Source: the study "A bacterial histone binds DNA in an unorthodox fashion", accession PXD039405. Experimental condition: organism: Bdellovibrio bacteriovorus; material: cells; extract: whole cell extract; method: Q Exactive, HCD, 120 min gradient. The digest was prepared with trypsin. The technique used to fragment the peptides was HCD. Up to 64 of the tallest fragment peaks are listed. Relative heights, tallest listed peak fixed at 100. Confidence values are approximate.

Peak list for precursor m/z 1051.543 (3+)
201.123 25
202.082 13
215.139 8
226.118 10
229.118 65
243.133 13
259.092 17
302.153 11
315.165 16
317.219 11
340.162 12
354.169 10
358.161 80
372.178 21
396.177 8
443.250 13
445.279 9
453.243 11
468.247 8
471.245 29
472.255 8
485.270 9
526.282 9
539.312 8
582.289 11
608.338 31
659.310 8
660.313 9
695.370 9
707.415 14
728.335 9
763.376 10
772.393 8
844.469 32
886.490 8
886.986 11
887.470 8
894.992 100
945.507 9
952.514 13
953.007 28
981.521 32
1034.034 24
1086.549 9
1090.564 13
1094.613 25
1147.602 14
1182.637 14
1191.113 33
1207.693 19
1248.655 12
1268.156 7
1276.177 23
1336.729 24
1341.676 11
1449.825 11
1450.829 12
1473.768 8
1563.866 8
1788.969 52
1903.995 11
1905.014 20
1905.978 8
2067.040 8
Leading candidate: VEELMGLSNLYDPQNIEILHHVYQGLK
Conf.: 99%
Molecular formula: C142H222N36O43S; Calculated monoisotopic mass: 3151.6012 Da; Bonds covered: 22 of 26; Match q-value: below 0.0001; Species: Bdellovibrio bacteriovorus
Fragment assignments: 317.219 is y3, 445.279 is y4, 608.338 is y5, 707.415 is y6, 844.469 is y7, 981.521 is y8, 1094.613 is y9, 1207.693 is y10, 1336.729 is y11, 1449.825 is y12, 1563.866 is y13, 1788.969 is y15, 894.992 is y15 2+, 1903.995 is y16, 952.514 is y16 2+, 2067.040 is y17, 1034.034 is y17 2+, 1090.564 is y18 2+, 1147.602 is y19 2+, 1191.113 is y20 2+, 1276.177 is y22 2+, 1341.676 is y23 2+, 229.118 is b2, 358.161 is b3, 471.245 is b4, 659.310 is b6, 772.393 is b7, 1086.549 is b10, 886.490 is y15-NH3 2+, 453.243 is b4-H2O, 201.123 is a2, 443.250 is a4, 202.082 is int SN, 215.139 is int EL-CO, 226.118 is int PQ, 243.133 is int EL, 259.092 is int EE, 302.153 is int LMG, 315.165 is int LSN, 340.162 is int PQN, 354.169 is int EEL-H2O, 372.178 is int EEL, 582.289 is int PQNIE, 695.370 is int PQNIEI, 886.986 is y15-NH3 2+ M+1, 953.007 is y16 2+ M+1, 1450.829 is y12 M+1, 1905.014 is y16 M+1